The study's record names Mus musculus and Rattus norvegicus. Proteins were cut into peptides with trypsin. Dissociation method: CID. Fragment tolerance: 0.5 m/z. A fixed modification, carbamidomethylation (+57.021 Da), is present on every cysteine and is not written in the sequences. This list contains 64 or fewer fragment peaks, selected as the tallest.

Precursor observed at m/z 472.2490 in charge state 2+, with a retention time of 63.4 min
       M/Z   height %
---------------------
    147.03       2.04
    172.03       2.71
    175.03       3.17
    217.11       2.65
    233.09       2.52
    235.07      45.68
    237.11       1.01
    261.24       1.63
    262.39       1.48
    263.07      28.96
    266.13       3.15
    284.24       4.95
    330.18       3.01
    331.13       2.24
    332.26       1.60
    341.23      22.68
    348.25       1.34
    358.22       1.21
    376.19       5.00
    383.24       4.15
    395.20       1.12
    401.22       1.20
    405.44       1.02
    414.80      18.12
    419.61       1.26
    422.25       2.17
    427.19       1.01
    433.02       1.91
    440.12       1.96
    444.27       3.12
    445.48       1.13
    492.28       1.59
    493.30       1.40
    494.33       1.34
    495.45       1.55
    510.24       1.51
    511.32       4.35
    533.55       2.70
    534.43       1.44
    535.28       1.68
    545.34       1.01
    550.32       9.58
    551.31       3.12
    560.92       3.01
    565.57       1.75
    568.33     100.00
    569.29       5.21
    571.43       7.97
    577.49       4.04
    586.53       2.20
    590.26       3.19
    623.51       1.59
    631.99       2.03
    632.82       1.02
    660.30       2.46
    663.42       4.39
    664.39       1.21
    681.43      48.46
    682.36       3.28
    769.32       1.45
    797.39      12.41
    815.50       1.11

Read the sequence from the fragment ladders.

Precursor m/z = 472.2490, charge = 2+, neutral mass = 942.483 Da.

From a start of water plus a proton (19.018), the y ions read from the C-terminal end:
y1 147.03: +128.01 = K/Q
y2 284.24: +137.21 = H
y3 383.24: +99.00 = V
y4 511.32: +128.08 = K/Q
y5 568.33: +57.01 = G
y6 681.43: +113.10 = L/I
Remaining mass between the last y ion and MH+: 262.06 = a gap consistent with D + F, or D + M(+15.99), or M + M, or V + Y

b series, read from the N-terminus, starting from a proton (1.007):
b2 263.07: +262.06 = a gap consistent with D + F, or D + M(+15.99), or M + M, or V + Y
b3 376.19: +113.12 = L/I
b? 660.30: +284.11 = a gap consistent with F + H, or H + M(+15.99), or K/Q + R
b? 797.39: +137.09 = H
What is left from the last b ion to MH+ less water: 128.09 = K/Q

What the steps support is [262.06]LG(K/Q)VH(K/Q); they leave the rest open. L stands for leucine or isoleucine, which have the same mass.

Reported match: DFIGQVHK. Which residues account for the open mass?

The gap of 262.06 is DF, calculated 262.095.
Peptide mass: 942.492 Da (calculated).

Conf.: 90%
Labelled peaks:
  147.03 y1
  235.07 a2
  263.07 b2
  266.13 y2-H2O
  284.24 y2
  341.23 y6(2+)
  376.19 b3
  383.24 y3
  414.80 y7(2+)
  511.32 y4
  550.32 y5-H2O
  568.33 y5
  569.29 y5 iso1
  660.30 b6
  663.42 y6-H2O
  681.43 y6
  682.36 y6 iso1
  797.39 b7